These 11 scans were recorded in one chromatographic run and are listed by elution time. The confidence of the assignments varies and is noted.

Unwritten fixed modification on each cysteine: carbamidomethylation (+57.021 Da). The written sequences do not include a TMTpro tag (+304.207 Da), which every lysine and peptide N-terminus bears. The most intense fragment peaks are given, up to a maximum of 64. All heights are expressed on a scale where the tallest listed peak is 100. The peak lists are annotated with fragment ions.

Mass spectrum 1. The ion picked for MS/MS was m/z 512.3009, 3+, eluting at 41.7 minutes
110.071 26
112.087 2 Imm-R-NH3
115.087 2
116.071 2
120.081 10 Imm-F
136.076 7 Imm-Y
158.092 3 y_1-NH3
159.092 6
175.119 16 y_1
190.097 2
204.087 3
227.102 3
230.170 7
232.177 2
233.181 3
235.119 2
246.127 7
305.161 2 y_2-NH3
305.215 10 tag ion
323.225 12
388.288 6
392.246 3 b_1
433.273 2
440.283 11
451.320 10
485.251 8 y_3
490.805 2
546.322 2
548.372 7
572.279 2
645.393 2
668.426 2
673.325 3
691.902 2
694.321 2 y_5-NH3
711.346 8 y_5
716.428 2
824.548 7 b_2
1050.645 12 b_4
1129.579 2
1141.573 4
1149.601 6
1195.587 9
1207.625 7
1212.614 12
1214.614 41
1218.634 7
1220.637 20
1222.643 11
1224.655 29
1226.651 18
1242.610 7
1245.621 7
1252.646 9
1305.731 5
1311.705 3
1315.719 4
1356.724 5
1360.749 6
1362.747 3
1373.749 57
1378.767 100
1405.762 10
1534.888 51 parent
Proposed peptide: SKPEYFR, 90%
Calculated monoisotopic mass: 1533.8801 Da
Neutral mass: 1533.881 Da
Order not fixed by the main ion series: P3-E4, Y5-F6

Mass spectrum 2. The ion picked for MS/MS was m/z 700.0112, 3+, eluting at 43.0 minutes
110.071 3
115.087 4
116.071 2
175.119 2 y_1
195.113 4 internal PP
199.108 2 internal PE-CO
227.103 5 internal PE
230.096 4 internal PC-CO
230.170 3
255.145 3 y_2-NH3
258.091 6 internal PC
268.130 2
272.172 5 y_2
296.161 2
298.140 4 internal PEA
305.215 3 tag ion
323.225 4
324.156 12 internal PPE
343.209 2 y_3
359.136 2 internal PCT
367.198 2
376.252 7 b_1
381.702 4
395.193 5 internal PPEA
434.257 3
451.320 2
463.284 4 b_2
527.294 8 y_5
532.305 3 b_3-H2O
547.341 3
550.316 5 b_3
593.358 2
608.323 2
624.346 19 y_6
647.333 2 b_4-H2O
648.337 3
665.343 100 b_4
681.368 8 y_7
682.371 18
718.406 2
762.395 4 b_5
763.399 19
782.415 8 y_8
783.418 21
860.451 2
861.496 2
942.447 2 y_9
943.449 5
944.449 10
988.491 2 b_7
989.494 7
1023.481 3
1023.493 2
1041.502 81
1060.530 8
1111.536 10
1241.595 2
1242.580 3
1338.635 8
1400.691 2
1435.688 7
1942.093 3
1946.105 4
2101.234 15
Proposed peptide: ASSDPPEAPCTGPPSAPR, 99%
Calculated monoisotopic mass: 2097.0122 Da
Neutral mass: 2097.012 Da
Order not fixed by the main ion series: P6-E7, A8-P9, P14-S15

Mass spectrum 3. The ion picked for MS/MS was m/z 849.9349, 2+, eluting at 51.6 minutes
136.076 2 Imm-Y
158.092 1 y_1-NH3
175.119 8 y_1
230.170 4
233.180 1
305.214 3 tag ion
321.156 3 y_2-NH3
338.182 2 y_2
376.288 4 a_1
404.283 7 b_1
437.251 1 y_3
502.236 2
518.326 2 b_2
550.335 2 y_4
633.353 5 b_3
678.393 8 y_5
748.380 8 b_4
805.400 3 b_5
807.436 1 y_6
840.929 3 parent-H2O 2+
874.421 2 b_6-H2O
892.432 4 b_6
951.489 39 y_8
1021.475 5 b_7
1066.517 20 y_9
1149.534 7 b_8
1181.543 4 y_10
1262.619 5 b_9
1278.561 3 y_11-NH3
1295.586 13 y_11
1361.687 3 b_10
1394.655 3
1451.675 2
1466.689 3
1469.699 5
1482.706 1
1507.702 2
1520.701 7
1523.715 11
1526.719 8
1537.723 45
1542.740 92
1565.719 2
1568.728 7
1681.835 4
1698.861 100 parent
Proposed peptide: VNDDGSEQLVYR, 99%
Calculated monoisotopic mass: 1697.8545 Da
Neutral mass: 1697.855 Da
Order not fixed by the main ion series: none

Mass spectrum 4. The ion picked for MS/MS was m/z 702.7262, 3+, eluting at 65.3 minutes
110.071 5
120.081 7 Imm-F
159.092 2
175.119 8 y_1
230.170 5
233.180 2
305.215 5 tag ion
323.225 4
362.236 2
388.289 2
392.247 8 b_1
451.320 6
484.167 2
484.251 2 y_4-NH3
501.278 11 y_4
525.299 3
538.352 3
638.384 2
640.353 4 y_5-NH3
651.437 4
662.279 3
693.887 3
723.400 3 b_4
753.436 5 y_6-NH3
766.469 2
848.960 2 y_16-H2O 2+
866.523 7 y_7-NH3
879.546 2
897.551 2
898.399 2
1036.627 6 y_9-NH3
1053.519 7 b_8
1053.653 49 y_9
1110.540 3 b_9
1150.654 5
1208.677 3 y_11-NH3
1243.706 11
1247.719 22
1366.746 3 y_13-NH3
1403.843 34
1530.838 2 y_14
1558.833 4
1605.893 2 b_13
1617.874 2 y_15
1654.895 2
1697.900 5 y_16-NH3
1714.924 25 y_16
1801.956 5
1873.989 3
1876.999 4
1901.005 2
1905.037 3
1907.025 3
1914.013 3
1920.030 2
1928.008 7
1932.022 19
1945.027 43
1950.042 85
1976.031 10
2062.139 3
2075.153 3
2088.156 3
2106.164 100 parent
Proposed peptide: SPSFGTGDGLLLRPQTR, 99%
Calculated monoisotopic mass: 2105.1554 Da
Neutral mass: 2105.157 Da
Order not fixed by the main ion series: G5-D8, L10-R13, P14-T16

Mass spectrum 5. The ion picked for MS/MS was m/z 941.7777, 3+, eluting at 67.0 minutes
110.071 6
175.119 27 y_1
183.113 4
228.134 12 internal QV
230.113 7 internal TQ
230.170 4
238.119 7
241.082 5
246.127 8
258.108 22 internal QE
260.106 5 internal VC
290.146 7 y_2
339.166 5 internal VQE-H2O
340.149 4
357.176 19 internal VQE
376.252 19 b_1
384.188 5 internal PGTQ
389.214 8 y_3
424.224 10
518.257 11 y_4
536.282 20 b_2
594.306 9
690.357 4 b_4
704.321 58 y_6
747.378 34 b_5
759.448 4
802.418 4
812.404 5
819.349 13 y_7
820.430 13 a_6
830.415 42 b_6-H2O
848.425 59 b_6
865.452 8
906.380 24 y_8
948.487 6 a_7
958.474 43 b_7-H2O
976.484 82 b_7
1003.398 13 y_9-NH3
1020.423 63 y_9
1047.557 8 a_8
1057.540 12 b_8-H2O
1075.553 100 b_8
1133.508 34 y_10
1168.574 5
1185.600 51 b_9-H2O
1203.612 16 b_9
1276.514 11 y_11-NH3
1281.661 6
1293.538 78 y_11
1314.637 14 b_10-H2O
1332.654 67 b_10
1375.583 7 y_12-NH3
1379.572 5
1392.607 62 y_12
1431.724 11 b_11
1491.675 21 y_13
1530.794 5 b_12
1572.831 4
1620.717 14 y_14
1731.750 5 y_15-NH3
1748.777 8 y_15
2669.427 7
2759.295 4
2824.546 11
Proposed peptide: ACGPGTQVQEVVCINSDGEEVDR, 99%
Calculated monoisotopic mass: 2822.3136 Da
Neutral mass: 2822.311 Da
Order not fixed by the main ion series: G3-P4, G18-E19

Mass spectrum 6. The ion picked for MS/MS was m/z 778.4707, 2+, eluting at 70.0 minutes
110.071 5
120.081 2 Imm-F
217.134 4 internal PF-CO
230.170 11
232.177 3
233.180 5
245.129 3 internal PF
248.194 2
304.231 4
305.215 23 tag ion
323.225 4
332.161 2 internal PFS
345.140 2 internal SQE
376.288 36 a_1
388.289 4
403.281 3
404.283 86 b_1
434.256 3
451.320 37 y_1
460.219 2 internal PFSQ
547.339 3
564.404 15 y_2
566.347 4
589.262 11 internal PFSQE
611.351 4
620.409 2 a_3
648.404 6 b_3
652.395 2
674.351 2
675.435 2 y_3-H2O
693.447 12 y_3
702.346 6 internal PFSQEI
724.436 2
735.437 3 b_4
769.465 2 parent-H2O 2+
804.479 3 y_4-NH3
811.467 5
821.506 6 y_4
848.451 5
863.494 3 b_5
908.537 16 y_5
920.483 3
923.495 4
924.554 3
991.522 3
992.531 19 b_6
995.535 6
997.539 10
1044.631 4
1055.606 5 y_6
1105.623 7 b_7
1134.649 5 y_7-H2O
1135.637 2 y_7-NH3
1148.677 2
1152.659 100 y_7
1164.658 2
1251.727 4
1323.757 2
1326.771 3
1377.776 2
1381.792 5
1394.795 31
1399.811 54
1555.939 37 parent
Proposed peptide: VPFSQEIK, 99%
Calculated monoisotopic mass: 1554.9267 Da
Neutral mass: 1554.927 Da
Order not fixed by the main ion series: none

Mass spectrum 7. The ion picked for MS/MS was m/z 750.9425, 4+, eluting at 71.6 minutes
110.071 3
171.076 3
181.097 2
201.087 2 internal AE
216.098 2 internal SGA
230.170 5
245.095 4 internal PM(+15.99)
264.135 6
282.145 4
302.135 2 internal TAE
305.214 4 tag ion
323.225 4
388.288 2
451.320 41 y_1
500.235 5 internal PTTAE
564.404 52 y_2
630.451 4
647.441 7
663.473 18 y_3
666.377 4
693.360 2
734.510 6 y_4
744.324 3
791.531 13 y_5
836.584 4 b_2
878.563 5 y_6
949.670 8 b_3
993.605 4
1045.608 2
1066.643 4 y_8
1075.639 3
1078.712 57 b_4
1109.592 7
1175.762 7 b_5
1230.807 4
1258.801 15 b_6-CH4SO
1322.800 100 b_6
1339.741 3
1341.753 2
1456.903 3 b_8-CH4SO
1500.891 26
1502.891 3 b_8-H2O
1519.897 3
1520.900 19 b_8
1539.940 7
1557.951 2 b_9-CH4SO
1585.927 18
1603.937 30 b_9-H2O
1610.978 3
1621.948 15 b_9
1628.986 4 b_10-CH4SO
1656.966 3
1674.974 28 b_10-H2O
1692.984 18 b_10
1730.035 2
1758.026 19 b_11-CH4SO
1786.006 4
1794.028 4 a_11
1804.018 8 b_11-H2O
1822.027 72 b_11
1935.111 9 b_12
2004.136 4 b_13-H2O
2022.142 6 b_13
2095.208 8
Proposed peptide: KVLEPM(+15.99)PTTAEISTSGAVLK, 99%
Calculated monoisotopic mass: 2999.7398 Da
Neutral mass: 2999.741 Da
Order not fixed by the main ion series: K1-V2, P7-T8

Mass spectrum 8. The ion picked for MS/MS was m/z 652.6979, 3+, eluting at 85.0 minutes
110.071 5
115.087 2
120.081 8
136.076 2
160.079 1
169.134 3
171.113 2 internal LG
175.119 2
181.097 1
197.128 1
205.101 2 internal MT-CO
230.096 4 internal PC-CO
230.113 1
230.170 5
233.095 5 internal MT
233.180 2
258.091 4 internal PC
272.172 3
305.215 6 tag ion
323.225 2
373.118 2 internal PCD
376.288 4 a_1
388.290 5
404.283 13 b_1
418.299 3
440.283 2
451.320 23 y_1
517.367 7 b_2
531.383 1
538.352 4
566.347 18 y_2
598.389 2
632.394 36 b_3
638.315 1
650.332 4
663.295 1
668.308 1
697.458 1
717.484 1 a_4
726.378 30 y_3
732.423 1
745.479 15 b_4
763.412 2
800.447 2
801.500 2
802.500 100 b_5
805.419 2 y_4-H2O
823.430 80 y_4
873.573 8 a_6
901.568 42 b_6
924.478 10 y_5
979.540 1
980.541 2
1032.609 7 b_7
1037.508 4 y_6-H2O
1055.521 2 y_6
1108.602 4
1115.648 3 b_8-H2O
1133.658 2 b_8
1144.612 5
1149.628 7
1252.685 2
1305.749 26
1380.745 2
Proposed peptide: VIDLGVMTPCDK, 99%
Calculated monoisotopic mass: 1955.0717 Da
Neutral mass: 1955.072 Da
Order not fixed by the main ion series: none

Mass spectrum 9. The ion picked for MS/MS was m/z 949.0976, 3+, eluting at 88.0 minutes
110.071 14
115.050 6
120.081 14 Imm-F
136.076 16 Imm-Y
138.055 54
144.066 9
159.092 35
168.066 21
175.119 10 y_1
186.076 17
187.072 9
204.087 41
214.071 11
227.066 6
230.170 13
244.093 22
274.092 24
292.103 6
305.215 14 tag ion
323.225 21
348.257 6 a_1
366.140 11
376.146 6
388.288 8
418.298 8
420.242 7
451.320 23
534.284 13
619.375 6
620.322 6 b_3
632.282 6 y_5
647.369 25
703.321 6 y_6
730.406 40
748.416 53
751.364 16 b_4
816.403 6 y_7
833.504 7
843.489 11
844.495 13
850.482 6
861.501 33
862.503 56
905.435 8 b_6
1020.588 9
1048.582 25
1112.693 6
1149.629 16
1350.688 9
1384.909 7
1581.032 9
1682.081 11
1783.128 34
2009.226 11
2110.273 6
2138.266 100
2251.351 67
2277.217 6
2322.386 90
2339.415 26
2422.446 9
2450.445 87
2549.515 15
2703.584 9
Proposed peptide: AEDMPGPAFEGYEAMELACPAER, 90%
Calculated monoisotopic mass: 2844.2729 Da
Neutral mass: 2844.271 Da
Order not fixed by the main ion series: A1-D3, P5-G6, P7-E16, C19-E22

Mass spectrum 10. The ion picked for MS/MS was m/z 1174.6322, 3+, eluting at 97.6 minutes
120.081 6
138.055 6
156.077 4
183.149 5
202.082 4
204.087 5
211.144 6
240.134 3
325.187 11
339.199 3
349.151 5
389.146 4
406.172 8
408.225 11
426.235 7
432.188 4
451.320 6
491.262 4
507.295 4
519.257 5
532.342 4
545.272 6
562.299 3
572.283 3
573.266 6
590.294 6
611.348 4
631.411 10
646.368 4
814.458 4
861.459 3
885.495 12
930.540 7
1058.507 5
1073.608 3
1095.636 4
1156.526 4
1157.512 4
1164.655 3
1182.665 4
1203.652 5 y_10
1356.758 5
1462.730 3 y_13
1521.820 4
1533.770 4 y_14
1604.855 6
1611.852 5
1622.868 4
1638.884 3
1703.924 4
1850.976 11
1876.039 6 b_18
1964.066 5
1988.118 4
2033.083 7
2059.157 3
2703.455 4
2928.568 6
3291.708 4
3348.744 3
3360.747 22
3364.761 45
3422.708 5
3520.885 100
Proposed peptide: GSGSPQPGRPGLAAGPALIASGDELVAAVWPYR, 60%
Neutral mass: 3520.875 Da

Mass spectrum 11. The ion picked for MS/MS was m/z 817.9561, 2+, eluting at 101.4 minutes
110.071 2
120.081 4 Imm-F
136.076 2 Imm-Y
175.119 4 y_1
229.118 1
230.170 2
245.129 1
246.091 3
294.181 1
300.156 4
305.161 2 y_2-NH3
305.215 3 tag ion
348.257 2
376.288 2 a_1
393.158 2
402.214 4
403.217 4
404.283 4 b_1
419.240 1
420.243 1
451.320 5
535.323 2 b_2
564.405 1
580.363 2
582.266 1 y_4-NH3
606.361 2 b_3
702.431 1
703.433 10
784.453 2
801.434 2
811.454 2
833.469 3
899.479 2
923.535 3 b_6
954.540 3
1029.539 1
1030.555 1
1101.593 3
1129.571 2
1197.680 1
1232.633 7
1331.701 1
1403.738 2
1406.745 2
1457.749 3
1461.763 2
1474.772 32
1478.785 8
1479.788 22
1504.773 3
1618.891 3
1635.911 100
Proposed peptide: VMAFGILNYFR, 90%
Calculated monoisotopic mass: 1633.8975 Da
Neutral mass: 1633.898 Da
Order not fixed by the main ion series: F4-I6, L7-F10

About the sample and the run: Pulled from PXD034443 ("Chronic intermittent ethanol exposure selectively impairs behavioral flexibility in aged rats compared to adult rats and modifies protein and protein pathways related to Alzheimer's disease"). The biological source of the sample is Rattus norvegicus. Recorded for this sample: material: hippocampus; time: young adult (8 weeks old at start); tmt mix: ethanol gavage and water gavage rats; fraction: 10. Proteins were cut into peptides with trypsin. Data acquired on Q Exactive HF.